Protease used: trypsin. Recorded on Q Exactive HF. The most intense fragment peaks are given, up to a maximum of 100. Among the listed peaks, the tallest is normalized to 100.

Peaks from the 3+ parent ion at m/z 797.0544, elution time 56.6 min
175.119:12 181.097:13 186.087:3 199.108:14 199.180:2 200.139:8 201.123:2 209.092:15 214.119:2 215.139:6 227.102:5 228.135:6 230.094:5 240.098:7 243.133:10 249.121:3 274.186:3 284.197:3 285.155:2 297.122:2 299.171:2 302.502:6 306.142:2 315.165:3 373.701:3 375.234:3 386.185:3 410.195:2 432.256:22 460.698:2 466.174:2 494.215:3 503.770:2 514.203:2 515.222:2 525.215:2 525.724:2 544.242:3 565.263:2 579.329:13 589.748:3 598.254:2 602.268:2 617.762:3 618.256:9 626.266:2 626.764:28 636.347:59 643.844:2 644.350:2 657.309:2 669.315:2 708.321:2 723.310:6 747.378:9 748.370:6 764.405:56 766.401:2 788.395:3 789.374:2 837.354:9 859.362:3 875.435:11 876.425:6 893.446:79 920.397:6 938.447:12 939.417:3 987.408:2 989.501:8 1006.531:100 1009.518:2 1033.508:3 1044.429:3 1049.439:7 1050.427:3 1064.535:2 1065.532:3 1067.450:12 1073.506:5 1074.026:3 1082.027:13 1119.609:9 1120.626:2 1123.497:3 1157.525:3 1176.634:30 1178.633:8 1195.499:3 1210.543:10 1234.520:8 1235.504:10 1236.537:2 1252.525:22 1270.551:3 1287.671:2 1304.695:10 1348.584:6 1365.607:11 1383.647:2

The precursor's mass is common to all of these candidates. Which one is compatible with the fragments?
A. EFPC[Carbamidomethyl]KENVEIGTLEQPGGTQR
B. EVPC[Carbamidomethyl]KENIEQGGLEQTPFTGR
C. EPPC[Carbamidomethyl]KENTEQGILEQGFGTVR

EPPC[Carbamidomethyl]KENTEQGILEQGFGTVR, listed as C. The number of matched b and y ions is 1 for A, 1 for B and 16 for C.

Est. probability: 99%
Ion assignments: y(1) at 175.119, int. QG at 186.087, a(2) at 199.108, int. TV at 201.123, b(2)-H2O at 209.092, int. LE-CO at 215.139, b(2) at 227.102, int. LE at 243.133, y(2) at 274.186, int. GIL at 284.197, int. QGI at 299.171, b(3)-H2O at 306.142, y(7)-H2O 2+ at 373.701, y(3) at 375.234, int. PC[Carbamidomethyl]K at 386.185, y(4) at 432.256, b(4)-H2O at 466.174, y(9) 2+ at 503.770, y(5) at 579.329, b(10)-H2O 2+ at 598.254, b(11)-H2O 2+ at 626.764, y(6) at 636.347, y(12)-H2O 2+ at 643.844, y(12)-H2O 2+ iso1 at 644.350, b(6)-H2O at 723.310, y(7)-NH3 at 747.378, y(7) at 764.405, b(7)-H2O at 837.354, y(8)-H2O at 875.435, y(8)-NH3 at 876.425, y(8) at 893.446, y(9)-NH3 at 989.501, y(9) at 1006.531, y(18) 2+ at 1033.508, b(9)-H2O at 1067.450, y(19)-NH3 2+ at 1073.506, y(19) 2+ at 1082.027, y(10) at 1119.609, y(11) at 1176.634, b(10)-H2O at 1195.499, b(11)-H2O at 1252.525, y(12)-NH3 at 1287.671, y(12) at 1304.695, b(12)-H2O at 1365.607